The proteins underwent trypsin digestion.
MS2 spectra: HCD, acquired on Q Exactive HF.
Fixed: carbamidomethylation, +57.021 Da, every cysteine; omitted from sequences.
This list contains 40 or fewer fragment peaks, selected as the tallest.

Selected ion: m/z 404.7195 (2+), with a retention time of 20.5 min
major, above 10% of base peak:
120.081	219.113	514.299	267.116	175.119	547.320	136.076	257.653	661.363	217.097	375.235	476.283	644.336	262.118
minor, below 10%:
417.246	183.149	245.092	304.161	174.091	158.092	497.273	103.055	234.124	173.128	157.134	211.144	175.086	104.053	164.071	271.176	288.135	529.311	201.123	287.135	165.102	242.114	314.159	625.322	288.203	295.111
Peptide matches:
  FNATSIR | almost certain
PTMs: none
Formula: C35H57N11O11
Cleavages seen: 6 of 6
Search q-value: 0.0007
Neutral mass: 807.424 Da
Peak assignments: 175.12 -> y1 +R; 288.20 -> y2 +I; 375.24 -> y3 +S; 476.28 -> y4 +T; 547.32 -> y5 +A; 661.36 -> y6 +N; 262.12 -> b2 +FN; 158.09 -> y1-NH3; 271.18 -> y2-NH3; 529.31 -> y5-H2O; 644.34 -> y6-NH3; 245.09 -> b2-NH3; 234.12 -> a2; 173.13 -> int SI-CO; 201.12 -> int SI; 287.14 -> int NAT; 120.08 -> imm F